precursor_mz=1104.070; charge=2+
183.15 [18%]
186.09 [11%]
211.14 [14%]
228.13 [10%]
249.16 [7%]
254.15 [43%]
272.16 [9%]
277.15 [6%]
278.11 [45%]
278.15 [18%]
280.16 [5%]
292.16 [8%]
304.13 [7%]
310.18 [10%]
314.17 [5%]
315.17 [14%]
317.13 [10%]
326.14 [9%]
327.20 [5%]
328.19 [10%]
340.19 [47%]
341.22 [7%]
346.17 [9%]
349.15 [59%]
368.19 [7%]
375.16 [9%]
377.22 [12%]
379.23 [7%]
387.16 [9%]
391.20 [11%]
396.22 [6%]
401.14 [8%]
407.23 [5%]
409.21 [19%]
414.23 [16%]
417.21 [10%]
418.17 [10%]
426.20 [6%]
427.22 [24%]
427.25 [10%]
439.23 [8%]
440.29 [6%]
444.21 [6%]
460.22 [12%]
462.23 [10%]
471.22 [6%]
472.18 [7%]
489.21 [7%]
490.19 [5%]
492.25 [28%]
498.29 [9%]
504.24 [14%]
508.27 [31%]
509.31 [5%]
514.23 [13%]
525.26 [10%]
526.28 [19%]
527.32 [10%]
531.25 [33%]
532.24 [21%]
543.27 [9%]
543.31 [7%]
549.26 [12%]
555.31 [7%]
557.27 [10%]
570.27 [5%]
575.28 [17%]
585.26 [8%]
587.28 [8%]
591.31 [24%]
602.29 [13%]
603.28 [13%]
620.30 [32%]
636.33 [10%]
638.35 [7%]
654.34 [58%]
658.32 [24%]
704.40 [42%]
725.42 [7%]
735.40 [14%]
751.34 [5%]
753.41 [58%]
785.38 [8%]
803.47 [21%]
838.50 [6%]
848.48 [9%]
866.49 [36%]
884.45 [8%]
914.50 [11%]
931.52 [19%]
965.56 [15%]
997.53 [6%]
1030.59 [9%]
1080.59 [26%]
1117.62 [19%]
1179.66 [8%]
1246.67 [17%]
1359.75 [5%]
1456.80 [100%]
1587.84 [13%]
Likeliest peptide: ASIYNAMPIESVQVLVDVMK, probability 0.99
Formula: C98H163N23O30S2
Calculated monoisotopic mass: 2206.1378 Da
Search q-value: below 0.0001
Taxon: Flavobacterium johnsoniae
Observed mass: 2206.125 Da
Ions assigned: y2 = 278.15 | y3 = 377.22 | y4 = 492.25 | y5 = 591.31 | y6 = 704.40 | y7 = 803.47 | y8 = 931.52 | y9 = 1030.59 | y10 = 1117.62 | y11 = 1246.67 | y12 = 1359.75 | y13 = 1456.80 | y14 = 1587.84 | b3 = 272.16 | b5 = 549.26 | b6 = 620.30 | b7 = 751.34 | y8-NH3 = 914.50 | b3-H2O = 254.15 | b4-H2O = 417.21 | b5-H2O = 531.25 | b5-NH3 = 532.24 | b6-H2O = 602.29 | b6-NH3 = 603.28 | VDV internal = 314.17 | SVQ internal = 315.17 | NAM internal = 317.13 | VQV internal = 327.20 | LVD internal = 328.19 | PIE internal = 340.19 | QVL internal = 341.22 | YNA internal = 349.15 | IYN internal = 391.20 | SVQV internal = 414.23 | PIES internal = 427.22 | VLVD internal = 427.25 | VQVL internal = 440.29 | ESVQ internal = 444.21 | IYNA internal = 462.23 | MPIE internal = 471.22 | PIESV internal = 526.28 | PIESVQ internal = 654.34

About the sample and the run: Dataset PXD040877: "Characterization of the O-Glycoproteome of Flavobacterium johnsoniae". The sample was prepared from Flavobacterium johnsoniae UW101. Experimental condition: strain: UW101; material: soluble fraction; extract: SDS-PAGE gel bands, trypsin digest. Digestion: trypsin. Instrument used: Orbitrap Fusion Lumos.